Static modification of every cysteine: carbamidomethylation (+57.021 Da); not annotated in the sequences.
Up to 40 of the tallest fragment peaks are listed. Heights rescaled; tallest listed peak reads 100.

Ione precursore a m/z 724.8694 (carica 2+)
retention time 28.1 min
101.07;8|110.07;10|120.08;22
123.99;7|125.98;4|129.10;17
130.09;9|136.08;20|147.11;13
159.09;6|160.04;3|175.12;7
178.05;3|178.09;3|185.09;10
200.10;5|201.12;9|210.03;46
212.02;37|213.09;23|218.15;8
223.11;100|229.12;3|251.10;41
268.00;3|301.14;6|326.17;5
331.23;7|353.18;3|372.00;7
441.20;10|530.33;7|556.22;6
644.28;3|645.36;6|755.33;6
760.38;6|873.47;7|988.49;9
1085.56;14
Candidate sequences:
* SYLPDLDDAQLAK	near certain, 99%
Molecular formula: C64H101N15O23
Theoretical neutral mass: 1447.7195 Da
Matched intensity: 63%
Cleavages seen: 9 of 12
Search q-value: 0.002
Peptide ends: one end was not made by the enzyme
Fragment ions:
101.07	Q immonium
129.10	y1-H2O
130.09	y1-NH3
136.08	Y immonium
147.11	y1
185.09	internal PD-CO
200.10	internal AQ
201.12	y2-NH3
213.09	internal PD
218.15	y2
223.11	a2
229.12	internal DL
251.10	b2
326.17	internal LPD
331.23	y3
441.20	internal PDLD
530.33	y5
556.22	internal PDLDD
645.36	y6
760.38	y7
873.47	y8
988.49	y9

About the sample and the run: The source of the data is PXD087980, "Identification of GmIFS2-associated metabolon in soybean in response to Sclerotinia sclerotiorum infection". The biological source of the sample is Glycine max. Experimental condition: strain: Williams 82; material: stem; genotype: GmIFS2-YFP transgenic; treatment: Sclerotinia sclerotiorum infection; extract: anti-GFP co-immunoprecipitation. Cleaved with trypsin. The mass spectrometer was Q Exactive.